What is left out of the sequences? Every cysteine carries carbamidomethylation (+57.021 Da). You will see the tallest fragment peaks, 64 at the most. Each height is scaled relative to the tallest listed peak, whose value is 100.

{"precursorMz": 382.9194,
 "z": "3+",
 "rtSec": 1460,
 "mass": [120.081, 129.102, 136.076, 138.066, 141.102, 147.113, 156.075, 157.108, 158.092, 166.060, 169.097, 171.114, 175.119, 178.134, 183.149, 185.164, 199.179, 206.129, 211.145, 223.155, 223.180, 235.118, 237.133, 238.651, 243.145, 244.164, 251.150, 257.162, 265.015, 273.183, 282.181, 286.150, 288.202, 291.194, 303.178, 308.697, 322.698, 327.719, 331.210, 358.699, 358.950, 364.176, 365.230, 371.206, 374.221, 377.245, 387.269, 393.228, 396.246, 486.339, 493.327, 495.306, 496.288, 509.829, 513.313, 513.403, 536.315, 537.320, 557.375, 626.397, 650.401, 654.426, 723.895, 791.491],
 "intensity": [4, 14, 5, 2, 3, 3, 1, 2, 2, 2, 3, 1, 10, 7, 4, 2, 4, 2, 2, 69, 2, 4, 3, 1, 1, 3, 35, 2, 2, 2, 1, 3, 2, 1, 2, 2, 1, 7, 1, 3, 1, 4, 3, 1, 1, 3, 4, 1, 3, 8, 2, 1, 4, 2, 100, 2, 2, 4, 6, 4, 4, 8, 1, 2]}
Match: KKVHPAVVIR
ID confidence: 99%
Not ruled out: -
Chemical formula: C53H95N17O11
Calculated monoisotopic mass: 1145.7397 Da
Precursor error: -2.9 ppm
Matched intensity: 20%
Bonds covered: 9 of 9
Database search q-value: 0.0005
Species: Homo sapiens
Fragment assignments: b2^2 at 129.102, y1 at 175.119, y6 at 654.426, y4 at 486.339, y6^2 at 327.719, y5 at 557.375, y3 at 387.269, y7^2 at 396.246, precursor-NH3^3 at 377.245, y7 at 791.491, y1-NH3 at 158.092, b4 at 493.327, y2 at 288.202, y1-H2O at 157.108, y9^2 at 509.829, b6-NH3^2 at 322.698, b4-NH3^2 at 238.651, b6^2 at 331.210

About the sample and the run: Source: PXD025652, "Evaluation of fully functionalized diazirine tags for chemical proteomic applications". Species: Homo sapiens. The proteins underwent trypsin digestion. Acquisition: HCD on Orbitrap Fusion Lumos.